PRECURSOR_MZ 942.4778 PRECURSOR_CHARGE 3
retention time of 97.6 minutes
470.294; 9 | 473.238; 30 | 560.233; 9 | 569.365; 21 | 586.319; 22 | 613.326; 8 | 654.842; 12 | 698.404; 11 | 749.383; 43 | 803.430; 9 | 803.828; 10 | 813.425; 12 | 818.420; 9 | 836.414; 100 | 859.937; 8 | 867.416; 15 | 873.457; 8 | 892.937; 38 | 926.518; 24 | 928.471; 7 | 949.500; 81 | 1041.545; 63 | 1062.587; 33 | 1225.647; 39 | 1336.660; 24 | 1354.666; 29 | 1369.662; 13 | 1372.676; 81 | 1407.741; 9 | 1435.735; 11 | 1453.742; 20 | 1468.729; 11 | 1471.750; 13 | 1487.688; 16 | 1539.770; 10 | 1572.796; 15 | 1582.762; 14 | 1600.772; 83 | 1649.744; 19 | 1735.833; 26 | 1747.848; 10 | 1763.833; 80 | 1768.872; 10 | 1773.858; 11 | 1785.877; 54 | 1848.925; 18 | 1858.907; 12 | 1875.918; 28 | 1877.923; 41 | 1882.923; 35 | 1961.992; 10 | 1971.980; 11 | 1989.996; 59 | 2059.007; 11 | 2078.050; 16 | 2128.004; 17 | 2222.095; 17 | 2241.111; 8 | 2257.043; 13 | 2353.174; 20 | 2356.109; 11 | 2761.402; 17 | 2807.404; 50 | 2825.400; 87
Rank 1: IDKLVEDLDPDTVM(ox)YLISYIYYK
Confidence in the match: confident, 99%
Error: -0.6 ppm
Share of listed intensity explained: 73%
Bond coverage: 16 of 22
Observed mass: 2824.412 Da
Fragment matches:
470.294	b4
473.238	y3
560.233	int(PDTVM(ox))
569.365	b5
586.319	y4
613.326	y9²⁺
698.404	b6
749.383	y5
813.425	b7
836.414	y6
892.937	y14²⁺
926.518	b8
949.500	y7
1041.545	b9
1062.587	y8
1225.647	y9
1336.660	b12-H2O
1354.666	b12
1372.676	y10
1407.741	y11-CH4SO
1435.735	b13-H2O
1453.742	b13
1471.750	y11
1572.796	y12
1582.762	b14-H2O
1600.772	b14
1735.833	a15
1763.833	b15
1858.907	b16-H2O
1961.992	a17
1971.980	b17-H2O
1989.996	b17
2059.007	b18-H2O
2128.004	y17
2222.095	b19-H2O
2257.043	y18
2353.174	b20
2356.109	y19
2825.400	parent

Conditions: Digestion enzyme: trypsin. Run on timsTOF Pro.